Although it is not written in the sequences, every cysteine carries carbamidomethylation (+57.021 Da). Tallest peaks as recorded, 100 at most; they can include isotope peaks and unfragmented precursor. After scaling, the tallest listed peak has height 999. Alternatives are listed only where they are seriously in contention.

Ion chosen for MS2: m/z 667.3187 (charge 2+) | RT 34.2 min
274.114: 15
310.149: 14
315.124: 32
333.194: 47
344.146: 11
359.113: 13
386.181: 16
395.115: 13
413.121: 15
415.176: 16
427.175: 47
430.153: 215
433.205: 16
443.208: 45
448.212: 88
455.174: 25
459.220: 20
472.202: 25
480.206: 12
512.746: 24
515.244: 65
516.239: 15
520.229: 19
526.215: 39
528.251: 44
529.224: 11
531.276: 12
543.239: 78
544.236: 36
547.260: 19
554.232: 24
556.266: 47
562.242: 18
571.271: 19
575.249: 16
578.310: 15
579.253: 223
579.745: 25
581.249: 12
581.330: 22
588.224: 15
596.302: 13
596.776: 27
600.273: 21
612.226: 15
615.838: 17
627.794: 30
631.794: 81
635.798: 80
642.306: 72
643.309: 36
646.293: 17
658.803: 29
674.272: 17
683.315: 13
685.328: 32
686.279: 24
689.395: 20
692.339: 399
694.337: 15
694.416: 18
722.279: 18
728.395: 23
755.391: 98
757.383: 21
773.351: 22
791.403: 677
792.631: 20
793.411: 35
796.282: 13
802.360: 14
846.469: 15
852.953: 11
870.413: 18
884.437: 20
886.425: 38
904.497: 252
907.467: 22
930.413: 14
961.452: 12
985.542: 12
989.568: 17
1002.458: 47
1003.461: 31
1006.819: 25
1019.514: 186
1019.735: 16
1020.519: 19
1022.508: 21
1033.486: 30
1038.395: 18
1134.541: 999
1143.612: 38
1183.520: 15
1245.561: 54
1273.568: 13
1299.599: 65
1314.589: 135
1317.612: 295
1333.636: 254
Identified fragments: y2 at 333.19; y3 at 448.21; y4 at 579.25; y5 at 692.34; y6 at 791.40; y7 at 904.50; y8 at 1019.51; y9 at 1134.54; y10^2+ at 631.79; b3 at 315.12; b4 at 430.15; b5 at 543.24; b6 at 642.31; b7 at 755.39; b8 at 886.43; y10-NH3 at 1245.56; b4-NH3 at 413.12; b5-NH3 at 526.22; a5 at 515.24; parent-NH3^2+ at 658.80; parent at 1333.64; int. DDIV at 443.21; int. VLMD at 459.22; int. QDDI at 472.20; b6 isotope at 643.31; y8 isotope at 1020.52
ID: AQDDIVLMDWK
ID confidence: 99%
Molecular formula: C59H92N14O19S | Matched intensity: 67% | Organism: Periconia digitata | Stretches of unproven order: W10-K11

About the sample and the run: The sample under study is from Periconia digitata. Conditions of this sample: strain: Y3 (CNCM I-4278); material: mycelium. Enzyme: trypsin. Instrument = timsTOF Pro.